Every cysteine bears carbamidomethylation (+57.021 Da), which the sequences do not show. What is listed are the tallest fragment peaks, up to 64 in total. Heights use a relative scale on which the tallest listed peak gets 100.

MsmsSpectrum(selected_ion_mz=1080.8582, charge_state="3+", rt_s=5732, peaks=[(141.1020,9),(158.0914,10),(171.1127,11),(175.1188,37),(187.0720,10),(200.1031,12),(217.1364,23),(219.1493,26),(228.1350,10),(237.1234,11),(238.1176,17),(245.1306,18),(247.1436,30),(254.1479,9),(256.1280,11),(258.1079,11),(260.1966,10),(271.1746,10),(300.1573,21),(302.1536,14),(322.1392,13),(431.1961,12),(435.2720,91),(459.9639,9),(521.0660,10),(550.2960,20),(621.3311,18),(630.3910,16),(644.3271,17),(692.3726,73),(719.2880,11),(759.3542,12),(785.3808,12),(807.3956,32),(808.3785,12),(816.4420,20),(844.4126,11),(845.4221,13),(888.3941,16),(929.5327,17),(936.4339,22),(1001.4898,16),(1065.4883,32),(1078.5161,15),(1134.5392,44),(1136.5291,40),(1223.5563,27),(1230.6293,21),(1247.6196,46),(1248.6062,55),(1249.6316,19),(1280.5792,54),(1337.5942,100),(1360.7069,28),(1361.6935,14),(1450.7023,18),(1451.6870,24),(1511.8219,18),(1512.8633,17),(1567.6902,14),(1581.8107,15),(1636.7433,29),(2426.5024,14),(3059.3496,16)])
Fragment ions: y13 at 1337.5942; y3 at 435.2720; y6 at 692.3726; y12 at 1280.5792; b11 at 1247.6196; b10 at 1134.5392; y10 at 1136.5291; y1 at 175.1188; y7 at 807.3956; y9 at 1065.4883; b2 at 247.1436; y16 at 1636.7433; b12 at 1360.7069; y11 at 1223.5563; a2 at 219.1493; IM-CO internal at 217.1364; y8 at 936.4339; IGE internal at 300.1573; y4 at 550.2960; y14 at 1450.7023; IM internal at 245.1306; y5 at 621.3311; MIG internal at 302.1536; MIGE internal at 431.1961; DAA internal at 258.1079; b7-NH3 at 844.4126; GI internal at 171.1127; y1-NH3 at 158.0914; GE internal at 187.0720; IGG internal at 228.1350; y2-NH3 at 271.1746
Peptide candidates:
1. VFLEDKETDGIIMIGEIGGSAEEDAADFLR (99%)
Modifications: none | Formula: C141H222N34O51S | Share of listed intensity explained: 64% | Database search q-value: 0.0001 | Organism: Madurella mycetomatis | Stretches of unproven order: V1-F2, L3-G10, M13-I14, G15-E16, F28-L29

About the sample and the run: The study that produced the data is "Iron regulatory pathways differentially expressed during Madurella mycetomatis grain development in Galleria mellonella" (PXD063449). Organism: Madurella mycetomatis. Recorded for this sample: strain: MM55; material: mycelia; treatment: iron limitation; time: 7 days; medium: iron-deplete yeast nitrogen base with glucose and glutamine, pH 6.5; extract: SDS lysate, FASP tryptic digest. Proteolytic enzyme: trypsin. The fragmentation method was HCD, and the measurements were made on Q Exactive.